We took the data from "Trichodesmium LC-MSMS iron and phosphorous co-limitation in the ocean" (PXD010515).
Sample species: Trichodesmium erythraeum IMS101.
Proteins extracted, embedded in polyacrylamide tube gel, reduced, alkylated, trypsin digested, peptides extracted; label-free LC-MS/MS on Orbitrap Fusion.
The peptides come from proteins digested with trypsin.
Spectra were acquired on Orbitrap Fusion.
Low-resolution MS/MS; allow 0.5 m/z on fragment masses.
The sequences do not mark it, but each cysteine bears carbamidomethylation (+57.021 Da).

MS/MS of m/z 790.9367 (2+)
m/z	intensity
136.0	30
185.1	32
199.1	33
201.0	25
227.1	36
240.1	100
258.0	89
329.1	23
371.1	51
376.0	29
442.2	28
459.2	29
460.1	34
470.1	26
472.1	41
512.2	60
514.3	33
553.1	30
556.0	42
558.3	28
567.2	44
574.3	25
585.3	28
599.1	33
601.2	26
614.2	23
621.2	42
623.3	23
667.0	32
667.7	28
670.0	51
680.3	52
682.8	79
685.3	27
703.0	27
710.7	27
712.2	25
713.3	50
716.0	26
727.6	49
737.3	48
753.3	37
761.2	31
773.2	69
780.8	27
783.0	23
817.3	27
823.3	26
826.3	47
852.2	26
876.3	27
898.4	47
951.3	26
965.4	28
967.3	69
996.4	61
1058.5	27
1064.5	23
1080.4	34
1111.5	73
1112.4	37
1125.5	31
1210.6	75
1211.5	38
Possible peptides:
  GSIIVDGINLSHDLK, probability 99%
Calculated mass: 1579.8570 Da | Precursor mass error: +1.2 ppm | Bond coverage: 8 of 14 | Source protein: ABC transporter related (Tery_2001, Q113S4) | Protein's organism: Trichodesmium erythraeum | Neutral mass: 1579.859 Da
Interpreted peaks: 240.1 is b3-H2O, 258.0 is b3, 371.1 is b4, 442.2 is a5, 470.1 is b5 or y8(2+), 512.2 is y4, 567.2 is b6-H2O, 585.3 is b6, 599.1 is y5, 614.2 is a7, 712.2 is y6, 737.3 is b8-H2O, 826.3 is y7, 965.4 is b10-NH3, 996.4 is y9, 1111.5 is y10, 1112.4 is y10 M+1, 1210.6 is y11, 1211.5 is y11 M+1